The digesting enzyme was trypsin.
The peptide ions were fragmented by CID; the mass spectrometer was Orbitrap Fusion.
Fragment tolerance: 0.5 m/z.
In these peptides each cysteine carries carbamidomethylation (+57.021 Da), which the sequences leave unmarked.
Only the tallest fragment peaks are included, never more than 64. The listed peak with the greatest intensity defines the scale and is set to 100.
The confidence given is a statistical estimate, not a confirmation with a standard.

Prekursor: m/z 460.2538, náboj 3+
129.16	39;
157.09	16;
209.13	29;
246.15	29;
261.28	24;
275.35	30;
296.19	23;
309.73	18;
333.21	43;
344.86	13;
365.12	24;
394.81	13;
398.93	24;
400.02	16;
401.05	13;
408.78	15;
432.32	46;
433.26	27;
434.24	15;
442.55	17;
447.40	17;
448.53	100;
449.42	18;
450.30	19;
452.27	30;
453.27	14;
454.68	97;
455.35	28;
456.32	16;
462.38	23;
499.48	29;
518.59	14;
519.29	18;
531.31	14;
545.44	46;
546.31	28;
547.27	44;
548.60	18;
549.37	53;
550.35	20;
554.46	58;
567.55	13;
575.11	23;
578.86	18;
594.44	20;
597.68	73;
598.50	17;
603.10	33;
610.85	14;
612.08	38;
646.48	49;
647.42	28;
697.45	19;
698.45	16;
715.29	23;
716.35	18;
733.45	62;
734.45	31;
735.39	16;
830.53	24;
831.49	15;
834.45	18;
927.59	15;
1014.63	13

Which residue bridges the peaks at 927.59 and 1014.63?
gap=87.04; residue=serine (S); residue mass=87.03

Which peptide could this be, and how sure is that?
GVAHSPPSTLVWK (confidence 99%)

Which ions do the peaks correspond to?
129.16 -> a2 or y1-H2O, 157.09 -> b2, 275.35 -> b6++, 333.21 -> y2, 432.32 -> y3, 452.27 -> b5, 454.68 -> prec-H2O+++, 531.31 -> b6-H2O, 545.44 -> y4, 549.37 -> b6, 550.35 -> b6 isotope, 612.08 -> y11++, 646.48 -> y5, 733.45 -> y6 or b8, 830.53 -> y7, 831.49 -> y7 isotope, 834.45 -> b9, 927.59 -> y8, 1014.63 -> y9

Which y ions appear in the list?
y2, y3, y4, y5, y7, y8, y9 and y11.

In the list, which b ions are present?
b2, b5, b6 and b9.